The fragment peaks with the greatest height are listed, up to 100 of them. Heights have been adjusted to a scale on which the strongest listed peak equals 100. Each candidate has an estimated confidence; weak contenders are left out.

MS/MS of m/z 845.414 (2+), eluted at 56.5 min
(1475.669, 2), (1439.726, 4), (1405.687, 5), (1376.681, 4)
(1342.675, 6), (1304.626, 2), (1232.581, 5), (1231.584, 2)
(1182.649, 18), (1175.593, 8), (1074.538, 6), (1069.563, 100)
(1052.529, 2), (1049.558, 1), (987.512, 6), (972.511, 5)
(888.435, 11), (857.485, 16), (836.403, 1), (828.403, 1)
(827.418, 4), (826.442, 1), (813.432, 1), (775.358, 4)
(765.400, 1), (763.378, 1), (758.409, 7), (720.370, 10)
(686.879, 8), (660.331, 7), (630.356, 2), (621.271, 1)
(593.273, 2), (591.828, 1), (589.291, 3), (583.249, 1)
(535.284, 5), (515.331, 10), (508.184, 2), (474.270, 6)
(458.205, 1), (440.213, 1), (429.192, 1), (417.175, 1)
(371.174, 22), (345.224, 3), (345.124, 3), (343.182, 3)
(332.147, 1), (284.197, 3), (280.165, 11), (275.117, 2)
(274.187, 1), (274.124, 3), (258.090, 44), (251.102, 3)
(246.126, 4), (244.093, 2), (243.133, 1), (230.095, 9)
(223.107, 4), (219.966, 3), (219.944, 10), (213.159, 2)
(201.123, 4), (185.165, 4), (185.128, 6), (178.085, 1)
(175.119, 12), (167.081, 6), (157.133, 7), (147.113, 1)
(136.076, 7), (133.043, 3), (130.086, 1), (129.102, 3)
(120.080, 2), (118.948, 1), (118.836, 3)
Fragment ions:
* 175.119 = y1 +R
* 274.187 = y2 +V
* 515.331 = y4 +QI
* 630.356 = y5 +D
* 758.409 = y6 +Q
* 857.485 = y7 +V
* 972.511 = y8 +D
* 1069.563 = y9 +P
* 535.284 = y9 2+
* 1182.649 = y10 +L
* 591.828 = y10 2+
* 1342.675 = y11 +C(cam)
* 1439.726 = y12 +P
* 720.370 = y12 2+
* 251.102 = b2 +YS
* 508.184 = b4 +PC(cam)
* 621.271 = b5 +L
* 1052.529 = y9-NH3
* 223.107 = a2
* 593.273 = a5
* 836.403 = precursor-H2O 2+
* 185.165 = int(IV-CO)
* 213.159 = int(IV)
* 230.095 = int(PC(cam)-CO)
* 244.093 = int(QD)
* 246.126 = int(C(cam)L-CO)
* 258.090 = int(PC(cam))
* 274.124 = int(C(cam)L)
* 345.124 = int(SPC(cam))
* 371.174 = int(PC(cam)L)
* 440.213 = int(PDVQ)
* 458.205 = int(SPC(cam)L)
* 133.043 = imm(C(cam))
* 136.076 = imm(Y)
Ranking:
1) YSPC(cam)LPDVQDQIVR, 99%
Modified residues: carbamidomethylation on C4; Formula: C73H116N20O24S; Cleavages seen: 11 of 13; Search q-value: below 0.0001; Protein match: Elongation factor G, mitochondrial (mEFG1, Q9VM33); Taxon: Drosophila melanogaster; Order taken from the database: Y1-S2, Q11-I12

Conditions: The analysed material came from Drosophila melanogaster. Conditions of this sample: material: flight muscle. Enzymatic digestion was performed using trypsin. Acquisition: HCD on Q Exactive HF.